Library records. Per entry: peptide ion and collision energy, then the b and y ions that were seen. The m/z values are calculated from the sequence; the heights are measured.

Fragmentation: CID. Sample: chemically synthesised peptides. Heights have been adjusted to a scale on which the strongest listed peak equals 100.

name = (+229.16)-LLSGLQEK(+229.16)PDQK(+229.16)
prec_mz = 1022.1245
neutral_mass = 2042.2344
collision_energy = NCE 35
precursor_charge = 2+
ProductMz	Height %	Ion
343.254	15.00	b1
376.276	8.00	y1
456.338	18.01	b2
504.334	89.01	y2
543.370	14.00	b3
600.392	17.00	b4
601.861	6.00	y6^2
619.361	3.00	y3
664.421	11.00	b8^2
665.890	4.00	y7^2
712.948	2.00	b9^2
713.476	22.00	b5
716.414	72.02	y4
722.432	5.00	y8^2
750.943	12.00	y9^2
770.461	79.00	b10^2
794.459	10.00	y10^2
834.490	11.00	b11^2
841.534	27.00	b6
851.001	27.00	y11^2
970.577	45.00	b7
1073.672	47.00	y5
1202.714	17.00	y6
1327.835	71.00	b8
1330.773	11.00	y7
1424.888	1.00	b9
1443.857	5.00	y8
1500.879	16.00	y9
1539.915	100.00	b10
1587.911	21.00	y10
1667.973	7.00	b11
1700.995	13.00	y11
//

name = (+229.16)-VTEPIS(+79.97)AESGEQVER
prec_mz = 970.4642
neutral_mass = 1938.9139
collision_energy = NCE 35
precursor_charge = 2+
ProductMz	Height %	Ion
304.162	5.00	y2
329.239	17.00	b1
402.696	6.00	y7^2
403.230	3.00	y3
430.286	16.00	b2
467.217	2.00	y8^2
502.736	4.00	y9^2
531.289	41.99	y4
559.329	100.00	b3
586.235	8.00	y10^2
642.777	8.00	y11^2
656.382	14.00	b4
660.331	7.00	y5
691.303	18.01	y12^2
717.353	18.99	y6
755.825	13.00	y13^2
769.466	34.01	b5
804.385	52.00	y7
806.349	11.00	y14^2
933.427	34.01	y8
936.464	42.99	b6
1004.464	58.01	y9
1007.501	7.00	b7
1136.544	23.00	b8
1171.463	15.00	y10
1223.576	5.00	b9
1280.597	8.00	b10
1284.547	43.99	y11
1381.599	40.99	y12
1409.640	8.00	b11
1510.642	2.00	y13
1537.698	4.00	b12
1611.690	12.00	y14
1636.767	2.00	b13
1765.809	16.00	b14
//

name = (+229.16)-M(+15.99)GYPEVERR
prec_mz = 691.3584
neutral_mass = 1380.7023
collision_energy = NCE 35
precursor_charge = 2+
ProductMz	Height %	Ion
331.220	45.00	y2
377.206	4.00	b1
434.227	3.00	b2
460.263	2.00	y3
503.259	2.00	y8^2
559.331	36.01	y4
597.290	20.00	b3
604.303	21.00	b8^2
785.426	14.00	y6
823.386	27.00	b5
922.454	3.00	b6
948.490	3.00	y7
1005.511	9.00	y8
1051.497	66.02	b7
1207.598	100.00	b8
//

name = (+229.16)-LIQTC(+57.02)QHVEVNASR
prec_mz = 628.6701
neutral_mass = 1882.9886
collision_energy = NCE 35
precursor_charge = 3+
ProductMz	Height %	Ion
273.653	4.08	y5^2
333.188	2.04	y3
338.175	10.21	y6^2
343.254	10.21	b1
447.231	16.32	y4
456.338	32.64	b2
520.268	4.08	y9^2
546.299	32.64	y5
555.800	77.54	b7^2
584.397	30.62	b3
600.283	8.16	y10^2
605.334	46.95	b8^2
650.807	4.08	y11^2
669.856	38.77	b9^2
675.342	100.00	y6
685.445	14.28	b4
714.836	4.08	y12^2
719.390	14.28	b10^2
771.378	6.12	y13^2
774.410	63.28	y7
776.411	14.28	b11^2
811.930	12.24	b12^2
845.475	14.28	b5
855.446	8.16	b13^2
911.469	24.49	y8
973.534	34.69	b6
1039.528	2.04	y9
1110.593	2.04	b7
//

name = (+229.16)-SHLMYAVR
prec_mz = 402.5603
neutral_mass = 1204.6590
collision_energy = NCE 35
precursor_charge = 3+
ProductMz	Height %	Ion
175.119	4.00	y1
227.634	11.00	b2^2
254.648	2.00	y4^2
274.187	4.00	y2
284.176	52.98	b3^2
317.202	2.00	b1
320.168	4.00	y5^2
345.224	20.00	y3
349.696	30.00	b4^2
376.710	6.00	y6^2
431.228	12.00	b5^2
454.261	91.99	b2
466.747	10.00	b6^2
508.288	100.00	y4
567.345	27.00	b3
639.328	49.00	y5
698.386	4.00	b4
752.412	3.00	y6
//

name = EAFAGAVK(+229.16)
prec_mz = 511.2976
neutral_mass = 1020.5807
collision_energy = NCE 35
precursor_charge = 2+
ProductMz	Height %	Ion
201.087	5.00	b2
302.205	4.00	y4^2
337.724	3.00	y5^2
348.155	13.00	b3
376.276	100.00	y1
411.258	30.00	y6^2
419.193	14.00	b4
446.776	5.00	y7^2
475.344	75.00	y2
476.214	35.01	b5
546.381	16.00	y3
547.251	45.00	b6
603.403	54.98	y4
646.320	40.99	b7
674.440	23.00	y5
821.508	4.00	y6
//

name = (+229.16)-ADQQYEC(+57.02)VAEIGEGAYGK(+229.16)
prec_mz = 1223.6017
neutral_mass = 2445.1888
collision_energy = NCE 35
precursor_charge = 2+
ProductMz	Height %	Ion
376.276	4.00	y1
416.234	34.01	b2
433.297	21.00	y2
544.293	12.00	b3
596.361	26.00	y3
667.398	6.00	y4
672.351	25.00	b4
724.419	54.98	y5
835.415	31.01	b5
853.462	11.00	y6
910.483	100.00	y7
964.457	45.00	b6
1023.567	64.99	y8
1124.488	43.99	b7
1152.610	38.99	y9
1223.556	6.00	b8
1294.594	37.01	b9
1322.715	17.00	y11
1423.636	64.99	b10
1482.746	29.00	y12
1536.720	47.00	b11
1593.742	12.00	b12
1611.789	22.00	y13
1722.784	22.00	b13
1774.852	16.00	y14
1779.806	4.00	b14
1850.843	9.00	b15
1902.911	2.00	y15
//

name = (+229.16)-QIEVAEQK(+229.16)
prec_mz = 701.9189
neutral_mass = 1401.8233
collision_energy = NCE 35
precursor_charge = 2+
ProductMz	Height %	Ion
352.711	1.00	y4^2
358.229	52.00	b1
376.276	25.00	y1
466.766	1.00	y6^2
471.313	31.01	b2
504.334	48.00	y2
600.355	100.00	b3
633.377	28.00	y3
704.414	2.00	y4
770.461	30.00	b5
803.482	50.98	y5
899.504	42.99	b6
932.525	54.00	y6
1027.562	18.01	b7
1045.609	71.00	y7
//

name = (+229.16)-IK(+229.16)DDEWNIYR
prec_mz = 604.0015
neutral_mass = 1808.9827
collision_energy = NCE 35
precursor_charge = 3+
ProductMz	Height %	Ion
175.119	3.00	y1
338.182	1.00	y2
343.254	4.00	b1
350.760	5.00	b2^2
376.198	3.00	y5^2
408.273	74.02	b3^2
451.266	4.00	y3
465.787	100.00	b4^2
530.308	26.00	b5^2
565.309	3.00	y4
623.348	5.00	b6^2
680.369	30.00	b7^2
734.375	18.99	y9^2
736.911	37.99	b8^2
751.389	15.00	y5
818.443	27.00	b9^2
880.431	32.01	y6
995.458	22.00	y7
1110.485	1.00	y8
//

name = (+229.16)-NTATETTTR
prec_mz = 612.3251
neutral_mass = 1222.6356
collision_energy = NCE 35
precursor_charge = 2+
ProductMz	Height %	Ion
175.119	10.25	y1
239.635	5.13	y4^2
276.167	5.13	y2
304.156	2.56	y5^2
344.213	33.33	b1
377.214	5.13	y3
390.198	2.56	y7^2
440.722	2.56	y8^2
445.261	25.63	b2
478.262	92.29	y4
516.298	53.86	b3
607.305	7.69	y5
617.346	15.38	b4
708.352	20.51	y6
746.388	100.00	b5
779.389	33.33	y7
847.436	35.89	b6
880.437	41.02	y8
948.484	23.07	b7
1049.531	30.76	b8
//